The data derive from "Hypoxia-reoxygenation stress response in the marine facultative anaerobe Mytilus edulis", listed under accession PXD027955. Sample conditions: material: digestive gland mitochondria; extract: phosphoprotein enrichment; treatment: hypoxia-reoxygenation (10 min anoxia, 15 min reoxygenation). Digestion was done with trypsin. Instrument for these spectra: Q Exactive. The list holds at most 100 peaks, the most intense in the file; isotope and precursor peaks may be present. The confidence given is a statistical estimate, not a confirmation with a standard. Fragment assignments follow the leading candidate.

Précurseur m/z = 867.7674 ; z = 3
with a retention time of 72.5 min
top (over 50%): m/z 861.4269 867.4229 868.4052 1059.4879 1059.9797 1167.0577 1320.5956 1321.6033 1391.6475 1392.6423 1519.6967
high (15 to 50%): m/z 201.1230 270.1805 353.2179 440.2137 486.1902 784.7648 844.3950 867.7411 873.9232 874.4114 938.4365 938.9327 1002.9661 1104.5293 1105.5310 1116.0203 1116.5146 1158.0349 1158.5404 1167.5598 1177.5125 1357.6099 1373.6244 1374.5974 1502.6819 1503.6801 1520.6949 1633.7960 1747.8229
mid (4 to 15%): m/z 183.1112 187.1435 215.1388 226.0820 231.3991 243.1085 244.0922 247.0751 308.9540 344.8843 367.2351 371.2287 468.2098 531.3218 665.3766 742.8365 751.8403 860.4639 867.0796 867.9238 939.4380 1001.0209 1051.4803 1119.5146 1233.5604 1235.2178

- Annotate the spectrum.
  531.32	y4
861.43	y7 +SNE
1104.53	y9 +NE
1233.56	y10 +E
1320.60	y11 +S
1391.65	y12 +A
1519.70	y13 +Q
873.92	y15^2 +NI
938.44	y16^2 +E
1059.49	y18^2 +NQ
1116.02	y19^2 +L
270.18	b3 +AVV
371.23	b4 +T
1373.62	y12-H2O
1374.60	y12-NH3
1502.68	y13-NH3
751.84	y13-NH3^2
1158.03	y20-NH3^2
353.22	b4-H2O
183.11	VT-H2O internal
187.14	TL-CO internal
201.12	VT internal
215.14	TL internal
226.08	EN-H2O internal
243.11	NQ internal
244.09	EN internal
486.19	NQEN internal
938.93	y16^2 iso1
939.44	y16^2 iso2
1105.53	y9 iso1
1116.51	y19^2 iso1
1158.54	y20-NH3^2 iso1
1321.60	y11 iso1
1392.64	y12 iso1
1503.68	y13-NH3 iso1
1520.69	y13 iso1

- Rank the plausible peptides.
  AVVTLNQENIQASENESNELRDK, 0.99

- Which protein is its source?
  CARD domain-containing protein (MEDL_3203, A0A8S3PVS4), residues 186 to 208.

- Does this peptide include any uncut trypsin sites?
  1: after R21.

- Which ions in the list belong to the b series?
  b3 and b4.